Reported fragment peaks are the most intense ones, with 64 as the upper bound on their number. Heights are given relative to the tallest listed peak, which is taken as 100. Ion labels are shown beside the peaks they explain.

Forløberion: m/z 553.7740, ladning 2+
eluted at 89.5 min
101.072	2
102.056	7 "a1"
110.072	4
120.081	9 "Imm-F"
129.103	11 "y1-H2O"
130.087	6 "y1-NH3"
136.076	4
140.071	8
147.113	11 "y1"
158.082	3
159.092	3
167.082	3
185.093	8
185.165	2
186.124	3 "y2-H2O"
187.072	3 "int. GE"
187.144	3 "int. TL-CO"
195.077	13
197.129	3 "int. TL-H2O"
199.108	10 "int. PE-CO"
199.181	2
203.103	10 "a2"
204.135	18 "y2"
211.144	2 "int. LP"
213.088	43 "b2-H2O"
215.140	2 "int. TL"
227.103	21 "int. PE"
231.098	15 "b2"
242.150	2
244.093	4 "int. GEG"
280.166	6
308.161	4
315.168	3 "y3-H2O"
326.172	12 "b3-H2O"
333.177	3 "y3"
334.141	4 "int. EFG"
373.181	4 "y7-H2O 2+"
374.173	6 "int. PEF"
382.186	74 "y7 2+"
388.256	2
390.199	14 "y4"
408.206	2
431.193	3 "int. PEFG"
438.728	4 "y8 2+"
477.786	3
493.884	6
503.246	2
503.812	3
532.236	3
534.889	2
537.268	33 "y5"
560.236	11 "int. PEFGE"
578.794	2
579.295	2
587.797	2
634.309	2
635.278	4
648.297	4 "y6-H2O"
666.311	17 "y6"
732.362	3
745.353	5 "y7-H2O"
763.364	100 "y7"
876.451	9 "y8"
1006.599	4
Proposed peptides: {"ETLPEFGEGK": "99%"}
Elemental formula: C49H75N11O18 | Calculated mass: 1105.5292 Da | Precursor error: +3.9 ppm | Intensity explained: 82% | From protein: HEAT repeat-containing protein 5A (HEATR5A, Q86XA9) | Measured neutral mass: 1105.533 Da | Order not shown by the fragments: E1-T2

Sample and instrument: The sample was obtained from Homo sapiens. The sample: material: colorectal tissue, microdissected cells (FFPE); clinical group: adenoma. Digestion of the proteins employed trypsin. Fragmentation used: HCD.